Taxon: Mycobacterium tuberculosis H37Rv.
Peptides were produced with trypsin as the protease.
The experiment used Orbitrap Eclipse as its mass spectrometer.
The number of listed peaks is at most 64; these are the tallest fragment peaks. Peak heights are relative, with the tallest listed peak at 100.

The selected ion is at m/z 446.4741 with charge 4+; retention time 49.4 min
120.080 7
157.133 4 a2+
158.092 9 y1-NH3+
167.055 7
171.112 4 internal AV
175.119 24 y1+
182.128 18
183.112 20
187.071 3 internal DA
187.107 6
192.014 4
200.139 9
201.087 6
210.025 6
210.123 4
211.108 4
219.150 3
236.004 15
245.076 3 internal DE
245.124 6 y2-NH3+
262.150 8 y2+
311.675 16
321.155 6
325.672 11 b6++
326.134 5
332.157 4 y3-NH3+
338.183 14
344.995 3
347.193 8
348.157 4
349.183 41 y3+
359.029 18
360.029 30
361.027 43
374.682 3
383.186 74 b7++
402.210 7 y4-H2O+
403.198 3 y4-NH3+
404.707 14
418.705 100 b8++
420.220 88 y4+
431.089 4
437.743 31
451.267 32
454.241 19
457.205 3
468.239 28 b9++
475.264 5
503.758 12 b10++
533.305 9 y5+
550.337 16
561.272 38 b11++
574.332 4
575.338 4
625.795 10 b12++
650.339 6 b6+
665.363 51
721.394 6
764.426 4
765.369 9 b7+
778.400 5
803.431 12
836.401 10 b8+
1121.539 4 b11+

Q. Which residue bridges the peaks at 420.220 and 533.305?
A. With a residue mass of 113.084, leucine or isoleucine (L/I) matches the gap of 113.085.

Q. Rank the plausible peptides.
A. ALRDGHDAVADEIASSR (confidence 0.99)
Probable co-eluting peptide: QVDVIYR (2+, m/z 446.75): y2+ 338.183, y3+ 451.267, y4+ 550.337, y5+ 665.363, y6+ 764.426